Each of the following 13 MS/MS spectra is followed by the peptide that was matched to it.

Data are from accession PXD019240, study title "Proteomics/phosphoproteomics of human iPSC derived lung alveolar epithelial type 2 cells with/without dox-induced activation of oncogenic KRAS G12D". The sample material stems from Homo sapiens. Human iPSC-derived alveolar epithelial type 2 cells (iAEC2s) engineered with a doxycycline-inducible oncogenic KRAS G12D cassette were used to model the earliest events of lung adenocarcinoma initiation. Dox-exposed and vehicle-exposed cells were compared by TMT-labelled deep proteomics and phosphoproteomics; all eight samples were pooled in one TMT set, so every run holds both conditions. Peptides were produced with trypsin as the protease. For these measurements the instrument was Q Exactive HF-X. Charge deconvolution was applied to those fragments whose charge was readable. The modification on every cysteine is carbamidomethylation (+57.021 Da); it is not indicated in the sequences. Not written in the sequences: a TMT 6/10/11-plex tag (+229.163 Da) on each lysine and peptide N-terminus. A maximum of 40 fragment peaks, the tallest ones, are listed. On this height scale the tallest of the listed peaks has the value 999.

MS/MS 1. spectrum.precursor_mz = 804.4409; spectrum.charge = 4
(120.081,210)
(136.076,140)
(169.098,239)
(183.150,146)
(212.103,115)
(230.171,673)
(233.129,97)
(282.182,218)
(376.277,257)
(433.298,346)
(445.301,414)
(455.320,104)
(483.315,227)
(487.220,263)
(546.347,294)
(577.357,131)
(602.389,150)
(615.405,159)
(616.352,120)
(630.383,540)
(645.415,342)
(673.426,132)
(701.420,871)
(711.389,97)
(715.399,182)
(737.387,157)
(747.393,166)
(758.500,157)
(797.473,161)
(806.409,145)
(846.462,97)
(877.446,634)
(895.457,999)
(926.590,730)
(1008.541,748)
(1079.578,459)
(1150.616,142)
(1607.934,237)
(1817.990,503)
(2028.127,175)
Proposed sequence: GPVFAPPYEPLPENVKFYYDGK 90%
Modified residues: only the fixed ones
Error: -0.4 ppm
Share of listed intensity explained: 40%
Backbone bonds with an ion: 8 of 21
Precursor neutral mass: 3213.734 Da
Marked peaks:
| m/z | ion |
|---|---|
| 120.081 | immonium F |
| 136.076 | immonium Y |
| 230.171 | intact tag |
| 376.277 | y1+ |
| 433.298 | y2+ |
| 455.320 | a3+ |
| 483.315 | b3+ |
| 487.220 | internal PPYE |
| 602.389 | a4+ |
| 630.383 | b4+ |
| 673.426 | a5+ |
| 701.420 | b5+ |
| 711.389 | y4+ |
| 797.473 | internal PENVK |
| 1817.990 | y11+ |
| 2028.127 | y13+ |

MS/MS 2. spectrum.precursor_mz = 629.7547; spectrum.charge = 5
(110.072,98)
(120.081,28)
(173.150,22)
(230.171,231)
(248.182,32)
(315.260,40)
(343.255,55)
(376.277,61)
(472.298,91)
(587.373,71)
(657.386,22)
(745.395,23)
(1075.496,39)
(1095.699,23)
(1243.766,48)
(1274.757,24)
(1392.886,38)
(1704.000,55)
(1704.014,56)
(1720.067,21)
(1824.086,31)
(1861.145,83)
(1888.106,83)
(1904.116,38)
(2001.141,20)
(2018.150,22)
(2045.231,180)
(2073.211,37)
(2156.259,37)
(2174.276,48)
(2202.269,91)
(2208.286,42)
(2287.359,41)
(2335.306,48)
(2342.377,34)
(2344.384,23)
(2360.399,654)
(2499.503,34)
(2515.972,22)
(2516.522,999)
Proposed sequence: WKELSKEDLSPAFDHSPNK 90%
Modified residues: only the fixed ones
Error: -1.8 ppm
Share of listed intensity explained: 16%
Backbone bonds with an ion: 4 of 18
Precursor neutral mass: 3143.737 Da
Marked peaks:
| m/z | ion |
|---|---|
| 110.072 | immonium H |
| 120.081 | immonium F |
| 230.171 | intact tag |
| 376.277 | y1+ |
| 587.373 | y3+ |
| 1704.000 | b8+ |
| 1904.116 | b10+ |

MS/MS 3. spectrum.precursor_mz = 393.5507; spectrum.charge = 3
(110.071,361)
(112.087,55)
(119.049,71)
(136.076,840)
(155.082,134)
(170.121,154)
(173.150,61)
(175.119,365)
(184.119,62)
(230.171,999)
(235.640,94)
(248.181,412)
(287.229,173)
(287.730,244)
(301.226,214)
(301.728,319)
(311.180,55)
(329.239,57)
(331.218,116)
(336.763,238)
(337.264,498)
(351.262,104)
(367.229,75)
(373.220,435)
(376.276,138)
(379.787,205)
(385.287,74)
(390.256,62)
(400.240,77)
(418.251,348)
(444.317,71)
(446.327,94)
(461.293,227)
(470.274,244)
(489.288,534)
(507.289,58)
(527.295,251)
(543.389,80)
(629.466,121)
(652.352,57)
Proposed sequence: TSAYGPPTR 99%
Modified residues: only the fixed ones
Error: +0.7 ppm
Share of listed intensity explained: 55%
Backbone bonds with an ion: 7 of 8
Precursor neutral mass: 1177.630 Da
Marked peaks:
| m/z | ion |
|---|---|
| 112.087 | immonium R-NH3 |
| 136.076 | immonium Y |
| 155.082 | internal GP |
| 175.119 | y1+ |
| 230.171 | intact tag |
| 235.640 | y4++ |
| 331.218 | b1+ |
| 373.220 | y3+ |
| 390.256 | a2+ |
| 400.240 | b2-H2O+ |
| 418.251 | b2+ |
| 461.293 | a3+ |
| 470.274 | y4+ |
| 489.288 | b3+ |
| 527.295 | y5+ |
| 652.352 | b4+ |

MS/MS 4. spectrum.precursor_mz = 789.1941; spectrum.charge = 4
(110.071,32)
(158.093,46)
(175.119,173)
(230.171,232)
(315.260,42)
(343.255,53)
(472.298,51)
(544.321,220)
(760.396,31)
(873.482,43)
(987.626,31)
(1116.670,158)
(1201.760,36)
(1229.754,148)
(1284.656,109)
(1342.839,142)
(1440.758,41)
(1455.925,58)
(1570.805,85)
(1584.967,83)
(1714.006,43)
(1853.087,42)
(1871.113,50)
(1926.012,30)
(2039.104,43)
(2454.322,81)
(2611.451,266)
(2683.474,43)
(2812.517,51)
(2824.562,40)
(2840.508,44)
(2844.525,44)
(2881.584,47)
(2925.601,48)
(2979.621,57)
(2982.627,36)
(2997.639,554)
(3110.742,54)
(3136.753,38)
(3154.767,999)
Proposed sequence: LETGKEIIIEERPGQELTDVNGVR 99%
Modified residues: only the fixed ones
Error: +0.8 ppm
Share of listed intensity explained: 40%
Backbone bonds with an ion: 14 of 23
Precursor neutral mass: 3152.747 Da
Marked peaks:
| m/z | ion |
|---|---|
| 158.093 | y1-NH3+ |
| 175.119 | y1+ |
| 230.171 | intact tag |
| 315.260 | a1+ |
| 343.255 | b1+ |
| 472.298 | b2+ |
| 544.321 | y5+ |
| 760.396 | y7+ |
| 873.482 | y8+ |
| 987.626 | b5+ |
| 1116.670 | b6+ |
| 1201.760 | a7+ |
| 1229.754 | b7+ |
| 1284.656 | y12+ |
| 1342.839 | b8+ |
| 1440.758 | y13+ |
| 1455.925 | b9+ |
| 1584.967 | b10+ |
| 1714.006 | b11+ |
| 1853.087 | b12-NH3+ |

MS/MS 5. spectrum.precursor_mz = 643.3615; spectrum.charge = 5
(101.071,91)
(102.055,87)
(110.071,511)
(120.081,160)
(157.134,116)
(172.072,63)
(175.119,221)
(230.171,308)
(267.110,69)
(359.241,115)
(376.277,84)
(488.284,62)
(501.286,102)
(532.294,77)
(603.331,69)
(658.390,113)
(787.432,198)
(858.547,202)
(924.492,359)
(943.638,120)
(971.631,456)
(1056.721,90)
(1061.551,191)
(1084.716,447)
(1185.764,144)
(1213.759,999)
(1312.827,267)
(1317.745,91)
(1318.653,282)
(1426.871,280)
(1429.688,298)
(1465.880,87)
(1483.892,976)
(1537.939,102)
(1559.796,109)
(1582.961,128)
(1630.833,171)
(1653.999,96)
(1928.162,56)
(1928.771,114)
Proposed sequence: VGDKLLEVNGVALQGAEHHEAVEALR 99%
Modified residues: only the fixed ones
Error: -0.2 ppm
Share of listed intensity explained: 90%
Backbone bonds with an ion: 18 of 25
Precursor neutral mass: 3211.771 Da
Marked peaks:
| m/z | ion |
|---|---|
| 101.071 | immonium Q |
| 102.055 | immonium E |
| 110.071 | immonium H |
| 172.072 | internal NG |
| 175.119 | y1+ |
| 230.171 | intact tag |
| 267.110 | internal EH |
| 359.241 | y3+ |
| 488.284 | y4+ |
| 501.286 | b3+ |
| 658.390 | y6+ |
| 787.432 | y7+ |
| 858.547 | b4+ |
| 924.492 | y8+ |
| 943.638 | a5+ |
| 971.631 | b5+ |
| 1056.721 | a6+ |
| 1061.551 | y9+ |
| 1084.716 | b6+ |
| 1185.764 | a7+ |
| 1213.759 | b7+ |
| 1312.827 | b8+ |
| 1318.653 | y12+ |
| 1426.871 | b9+ |
| 1429.688 | y13-NH3+ |
| 1465.880 | b10-H2O+ |
| 1483.892 | b10+ |
| 1559.796 | y14+ |
| 1582.961 | b11+ |
| 1630.833 | y15+ |
| 1653.999 | b12+ |

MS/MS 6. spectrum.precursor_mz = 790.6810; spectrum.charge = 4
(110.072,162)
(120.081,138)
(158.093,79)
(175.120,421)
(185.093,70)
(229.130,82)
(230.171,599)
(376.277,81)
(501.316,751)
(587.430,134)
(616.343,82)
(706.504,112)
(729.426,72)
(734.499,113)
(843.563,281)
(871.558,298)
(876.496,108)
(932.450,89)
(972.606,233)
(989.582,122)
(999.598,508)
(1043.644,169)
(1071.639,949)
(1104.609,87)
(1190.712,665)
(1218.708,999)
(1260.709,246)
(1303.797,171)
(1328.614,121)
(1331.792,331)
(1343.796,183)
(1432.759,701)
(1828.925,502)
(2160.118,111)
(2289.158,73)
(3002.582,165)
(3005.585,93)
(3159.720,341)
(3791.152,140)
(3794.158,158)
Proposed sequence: KFHEAFIPSPDGDRDIFIDGVVAR 99%
Modified residues: only the fixed ones
Error: +1.0 ppm
Share of listed intensity explained: 84%
Backbone bonds with an ion: 16 of 23
Precursor neutral mass: 3158.695 Da
Marked peaks:
| m/z | ion |
|---|---|
| 110.072 | immonium H |
| 120.081 | immonium F |
| 158.093 | y1-NH3+ |
| 175.120 | y1+ |
| 185.093 | internal PS |
| 229.130 | y2-NH3+ |
| 230.171 | intact tag |
| 501.316 | y5+ |
| 587.430 | b1+ |
| 616.343 | y6+ |
| 706.504 | a2+ |
| 729.426 | y7+ |
| 734.499 | b2+ |
| 843.563 | a3+ |
| 871.558 | b3+ |
| 876.496 | y8+ |
| 989.582 | y9+ |
| 1043.644 | a5+ |
| 1071.639 | b5+ |
| 1104.609 | y10+ |
| 1190.712 | a6+ |
| 1218.708 | b6+ |
| 1260.709 | y11+ |
| 1303.797 | a7+ |
| 1331.792 | b7+ |
| 1432.759 | y13+ |
| 1828.925 | y17+ |
| 2160.118 | y20+ |
| 2289.158 | y21+ |
| 3159.720 | p+ |

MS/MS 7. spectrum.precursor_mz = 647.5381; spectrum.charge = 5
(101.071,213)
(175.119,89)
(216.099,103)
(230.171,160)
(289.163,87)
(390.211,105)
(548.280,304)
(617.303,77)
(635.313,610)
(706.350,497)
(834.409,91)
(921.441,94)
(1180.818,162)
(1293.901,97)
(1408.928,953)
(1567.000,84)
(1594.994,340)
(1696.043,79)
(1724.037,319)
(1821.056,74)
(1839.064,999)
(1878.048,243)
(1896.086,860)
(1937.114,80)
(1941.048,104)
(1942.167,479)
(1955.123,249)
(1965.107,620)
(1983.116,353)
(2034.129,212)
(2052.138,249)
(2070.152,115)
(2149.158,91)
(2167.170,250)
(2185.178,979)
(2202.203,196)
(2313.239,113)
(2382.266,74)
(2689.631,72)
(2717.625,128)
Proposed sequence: KVKHLDGEEDGSSDQSQASGTTGGR 99%
Modified residues: only the fixed ones
Error: +0.4 ppm
Share of listed intensity explained: 85%
Backbone bonds with an ion: 18 of 24
Precursor neutral mass: 3232.654 Da
Marked peaks:
| m/z | ion |
|---|---|
| 101.071 | immonium Q |
| 175.119 | y1+ |
| 216.099 | internal QS |
| 230.171 | intact tag |
| 289.163 | y3+ |
| 390.211 | y4+ |
| 548.280 | y6+ |
| 617.303 | y7-H2O+ |
| 635.313 | y7+ |
| 706.350 | y8+ |
| 834.409 | y9+ |
| 921.441 | y10+ |
| 1180.818 | b4+ |
| 1293.901 | b5+ |
| 1408.928 | b6+ |
| 1567.000 | a8+ |
| 1594.994 | b8+ |
| 1696.043 | a9+ |
| 1724.037 | b9+ |
| 1821.056 | b10-H2O+ |
| 1839.064 | b10+ |
| 1896.086 | b11+ |
| 1955.123 | a12+ |
| 1965.107 | b12-H2O+ |
| 1983.116 | b12+ |
| 2052.138 | b13-H2O+ |
| 2070.152 | b13+ |
| 2167.170 | b14-H2O+ |
| 2185.178 | b14+ |
| 2313.239 | b15+ |
| 2382.266 | b16-H2O+ |

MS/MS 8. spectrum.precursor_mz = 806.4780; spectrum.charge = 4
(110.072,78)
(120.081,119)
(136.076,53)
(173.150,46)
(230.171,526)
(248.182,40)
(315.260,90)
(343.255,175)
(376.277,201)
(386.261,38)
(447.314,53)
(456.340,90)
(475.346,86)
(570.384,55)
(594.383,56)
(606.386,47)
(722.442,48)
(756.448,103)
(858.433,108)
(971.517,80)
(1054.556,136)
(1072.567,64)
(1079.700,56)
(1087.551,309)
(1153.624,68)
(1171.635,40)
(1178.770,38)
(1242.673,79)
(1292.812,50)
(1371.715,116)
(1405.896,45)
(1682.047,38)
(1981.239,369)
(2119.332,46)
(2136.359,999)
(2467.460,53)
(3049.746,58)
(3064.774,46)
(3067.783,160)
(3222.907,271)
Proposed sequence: IINADSEDPKYIINVKQFAK 99%
Modified residues: only the fixed ones
Error: -0.2 ppm
Share of listed intensity explained: 68%
Backbone bonds with an ion: 14 of 19
Precursor neutral mass: 3221.883 Da
Marked peaks:
| m/z | ion |
|---|---|
| 120.081 | immonium F |
| 136.076 | immonium Y |
| 230.171 | intact tag |
| 315.260 | a1+ |
| 343.255 | b1+ |
| 376.277 | y1+ |
| 447.314 | y2+ |
| 456.340 | b2+ |
| 570.384 | b3+ |
| 594.383 | y3+ |
| 722.442 | y4+ |
| 756.448 | b5+ |
| 1079.700 | y5+ |
| 1087.551 | b8+ |
| 1178.770 | y6+ |
| 1292.812 | y7+ |
| 1405.896 | y8+ |
| 1682.047 | y10+ |
| 2119.332 | y12-NH3+ |
| 2136.359 | y12+ |
| 2467.460 | y15+ |
| 3222.907 | p+ |

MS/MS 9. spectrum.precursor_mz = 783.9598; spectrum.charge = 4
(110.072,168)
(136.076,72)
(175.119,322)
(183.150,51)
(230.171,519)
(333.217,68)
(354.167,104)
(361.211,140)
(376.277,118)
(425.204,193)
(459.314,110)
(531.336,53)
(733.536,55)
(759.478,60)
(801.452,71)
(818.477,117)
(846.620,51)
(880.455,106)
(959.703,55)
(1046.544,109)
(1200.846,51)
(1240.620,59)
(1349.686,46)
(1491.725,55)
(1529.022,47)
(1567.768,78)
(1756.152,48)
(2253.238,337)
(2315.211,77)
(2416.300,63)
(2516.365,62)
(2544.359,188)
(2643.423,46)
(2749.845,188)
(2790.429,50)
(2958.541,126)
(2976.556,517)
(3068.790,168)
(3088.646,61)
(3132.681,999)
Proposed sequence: MPLATSTDHGHNLQTVQLLIKK 99%
Modified residues: only the fixed ones
Error: +0.1 ppm
Share of listed intensity explained: 27%
Backbone bonds with an ion: 11 of 21
Precursor neutral mass: 3131.810 Da
Marked peaks:
| m/z | ion |
|---|---|
| 110.072 | immonium H |
| 230.171 | intact tag |
| 333.217 | a1+ |
| 361.211 | b1+ |
| 376.277 | y1+ |
| 733.536 | y2+ |
| 846.620 | y3+ |
| 959.703 | y4+ |
| 1046.544 | b8+ |
| 1200.846 | y6+ |
| 1240.620 | b10+ |
| 1491.725 | b12+ |
| 1529.022 | y9+ |
| 1756.152 | y11+ |

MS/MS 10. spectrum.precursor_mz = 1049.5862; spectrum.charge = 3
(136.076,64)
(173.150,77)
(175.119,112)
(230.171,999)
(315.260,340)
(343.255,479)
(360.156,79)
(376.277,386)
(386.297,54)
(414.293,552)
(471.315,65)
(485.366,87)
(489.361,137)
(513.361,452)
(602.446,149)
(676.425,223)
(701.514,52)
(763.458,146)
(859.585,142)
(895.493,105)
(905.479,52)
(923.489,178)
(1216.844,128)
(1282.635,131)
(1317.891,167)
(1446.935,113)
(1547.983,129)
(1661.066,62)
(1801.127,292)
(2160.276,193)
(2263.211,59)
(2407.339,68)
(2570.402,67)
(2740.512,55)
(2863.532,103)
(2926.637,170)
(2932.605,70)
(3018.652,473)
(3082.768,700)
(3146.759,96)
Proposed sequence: IAVYSCPFDGM[Oxidation]ITETKGTVLIK 99%
Modified residues: oxidation on M11
Error: -0.3 ppm
Share of listed intensity explained: 77%
Backbone bonds with an ion: 17 of 21
Precursor neutral mass: 3145.737 Da
Marked peaks:
| m/z | ion |
|---|---|
| 136.076 | immonium Y |
| 230.171 | intact tag |
| 315.260 | a1+ |
| 343.255 | b1+ |
| 360.156 | internal PFD |
| 376.277 | y1+ |
| 386.297 | a2+ |
| 414.293 | b2+ |
| 485.366 | a3+ |
| 489.361 | y2+ |
| 513.361 | b3+ |
| 602.446 | y3+ |
| 676.425 | b4+ |
| 701.514 | y4+ |
| 763.458 | b5+ |
| 859.585 | y6+ |
| 895.493 | a6+ |
| 905.479 | b6-H2O+ |
| 923.489 | b6+ |
| 1216.844 | y7+ |
| 1282.635 | b9+ |
| 1317.891 | y8+ |
| 1446.935 | y9+ |
| 1547.983 | y10+ |
| 1661.066 | y11+ |
| 1801.127 | y13-CH4SO+ |
| 2160.276 | y16-CH4SO+ |
| 2407.339 | y18-CH4SO+ |
| 2570.402 | y19-CH4SO+ |
| 2740.512 | y21-CH4SO+ |
| 3146.759 | p+ |

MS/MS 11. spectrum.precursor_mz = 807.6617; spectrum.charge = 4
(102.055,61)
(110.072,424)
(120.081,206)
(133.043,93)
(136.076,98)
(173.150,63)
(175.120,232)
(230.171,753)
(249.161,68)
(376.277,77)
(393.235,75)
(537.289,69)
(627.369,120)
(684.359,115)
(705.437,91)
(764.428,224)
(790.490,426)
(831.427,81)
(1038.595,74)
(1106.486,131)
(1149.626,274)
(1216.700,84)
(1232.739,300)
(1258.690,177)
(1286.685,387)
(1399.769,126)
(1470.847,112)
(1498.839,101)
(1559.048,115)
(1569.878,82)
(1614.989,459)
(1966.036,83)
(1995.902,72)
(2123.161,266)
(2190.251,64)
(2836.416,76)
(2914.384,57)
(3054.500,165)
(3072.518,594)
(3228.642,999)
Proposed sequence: YGSFFCDCGAKEDGSCLALVKR 90%
Modified residues: only the fixed ones
Error: -0.2 ppm
Share of listed intensity explained: 28%
Backbone bonds with an ion: 7 of 21
Precursor neutral mass: 3226.618 Da
Marked peaks:
| m/z | ion |
|---|---|
| 102.055 | immonium E |
| 120.081 | immonium F |
| 133.043 | immonium C(cam) |
| 136.076 | immonium Y |
| 175.120 | y1+ |
| 230.171 | intact tag |
| 393.235 | b1+ |
| 537.289 | b3+ |
| 684.359 | b4+ |
| 831.427 | b5+ |
| 1106.486 | b7+ |
| 1232.739 | y9+ |
| 1995.902 | b13+ |

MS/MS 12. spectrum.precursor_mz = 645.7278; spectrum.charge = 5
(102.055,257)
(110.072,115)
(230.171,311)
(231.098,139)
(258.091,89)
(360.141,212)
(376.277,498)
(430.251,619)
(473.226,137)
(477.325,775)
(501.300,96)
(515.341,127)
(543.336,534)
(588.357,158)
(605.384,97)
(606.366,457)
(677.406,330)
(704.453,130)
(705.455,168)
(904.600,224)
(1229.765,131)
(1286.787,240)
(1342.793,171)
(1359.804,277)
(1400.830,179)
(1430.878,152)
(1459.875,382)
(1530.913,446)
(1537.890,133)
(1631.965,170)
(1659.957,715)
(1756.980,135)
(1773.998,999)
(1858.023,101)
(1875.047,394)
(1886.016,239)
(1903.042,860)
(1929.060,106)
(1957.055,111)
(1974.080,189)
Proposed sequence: AEIPCEDEQEQEHNGPLDNKGK 90%
Modified residues: only the fixed ones
Error: +0.1 ppm
Share of listed intensity explained: 29%
Backbone bonds with an ion: 8 of 21
Precursor neutral mass: 3223.603 Da
Marked peaks:
| m/z | ion |
|---|---|
| 102.055 | immonium E |
| 110.072 | immonium H |
| 230.171 | intact tag |
| 376.277 | y1+ |
| 430.251 | b2+ |
| 515.341 | a3+ |
| 543.336 | b3+ |
| 904.600 | y4+ |
| 1229.765 | y7+ |
| 1286.787 | y8+ |
| 1400.830 | y9+ |
| 1537.890 | y10+ |

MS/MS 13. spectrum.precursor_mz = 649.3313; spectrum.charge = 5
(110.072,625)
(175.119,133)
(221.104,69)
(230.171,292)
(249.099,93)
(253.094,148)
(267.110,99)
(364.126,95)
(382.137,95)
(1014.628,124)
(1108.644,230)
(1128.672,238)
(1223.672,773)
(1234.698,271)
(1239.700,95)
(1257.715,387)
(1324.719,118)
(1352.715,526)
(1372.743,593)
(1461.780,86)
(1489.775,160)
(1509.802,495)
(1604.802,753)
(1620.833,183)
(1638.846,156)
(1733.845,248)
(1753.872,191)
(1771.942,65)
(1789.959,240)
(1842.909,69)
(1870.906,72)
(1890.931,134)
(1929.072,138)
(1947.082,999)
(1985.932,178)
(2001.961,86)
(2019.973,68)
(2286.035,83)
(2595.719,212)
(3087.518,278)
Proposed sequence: TKFASDDEHDEHDENGATGPVKR 99%
Modified residues: only the fixed ones
Error: -0.2 ppm
Share of listed intensity explained: 77%
Backbone bonds with an ion: 12 of 22
Precursor neutral mass: 3241.620 Da
Marked peaks:
| m/z | ion |
|---|---|
| 110.072 | immonium H |
| 175.119 | y1+ |
| 230.171 | intact tag |
| 249.099 | internal EH-H2O |
| 253.094 | internal HD |
| 267.110 | internal EH |
| 364.126 | internal DEH-H2O |
| 382.137 | internal DEH |
| 1014.628 | y8+ |
| 1108.644 | b6+ |
| 1128.672 | y9+ |
| 1223.672 | b7+ |
| 1239.700 | y10-H2O+ |
| 1257.715 | y10+ |
| 1324.719 | a8+ |
| 1352.715 | b8+ |
| 1372.743 | y11+ |
| 1461.780 | a9+ |
| 1489.775 | b9+ |
| 1509.802 | y12+ |
| 1604.802 | b10+ |
| 1620.833 | y13-H2O+ |
| 1638.846 | y13+ |
| 1733.845 | b11+ |
| 1753.872 | y14+ |
| 1842.909 | a12+ |
| 1870.906 | b12+ |
| 1890.931 | y15+ |
| 1985.932 | b13+ |
| 2001.961 | y16-H2O+ |
| 2019.973 | y16+ |
| 2286.035 | b16+ |